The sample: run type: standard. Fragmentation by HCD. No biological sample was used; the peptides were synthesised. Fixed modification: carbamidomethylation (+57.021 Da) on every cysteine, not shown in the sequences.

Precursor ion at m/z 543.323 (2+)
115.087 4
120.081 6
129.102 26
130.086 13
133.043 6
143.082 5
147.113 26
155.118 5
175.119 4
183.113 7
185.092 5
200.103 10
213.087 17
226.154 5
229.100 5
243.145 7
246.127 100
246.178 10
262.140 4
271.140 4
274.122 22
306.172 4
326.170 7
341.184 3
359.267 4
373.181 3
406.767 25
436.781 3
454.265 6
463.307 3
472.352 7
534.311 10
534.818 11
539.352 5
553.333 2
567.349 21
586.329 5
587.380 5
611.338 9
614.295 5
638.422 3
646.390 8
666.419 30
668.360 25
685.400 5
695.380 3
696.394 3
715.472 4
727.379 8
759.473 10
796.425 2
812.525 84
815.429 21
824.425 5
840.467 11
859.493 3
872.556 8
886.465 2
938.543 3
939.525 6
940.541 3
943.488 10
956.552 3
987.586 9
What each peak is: 147.113 (y1); 246.178 (y2); 359.267 (y3); 472.352 (y4); 587.380 (y5); 715.472 (y6); 812.525 (y7); 406.767 (y7 2+); 463.307 (y8 2+); 274.122 (b2); 614.295 (b5); 727.379 (b6); 840.467 (b7); 939.525 (b8); 129.102 (y1-H2O); 130.086 (y1-NH3); 133.043 (a1); 246.127 (a2); 534.311 (precursor-H2O 2+); 534.818 (precursor-NH3 2+); 226.154 (int. PK); 341.184 (int. PKD); 454.265 (int. LPKD); 567.349 (int. PKDIL); 666.419 (int. PKDILV)
Suggested sequence: CLPKDILVK
Certainty: very strong
Alternatives: none close
Modified residues: only the fixed ones; Elemental formula: C49H88N12O13S; Monoisotopic mass: 1084.6315 Da; Cleavages seen: 8 of 8; Measured neutral mass: 1084.631 Da; Order taken from the database: none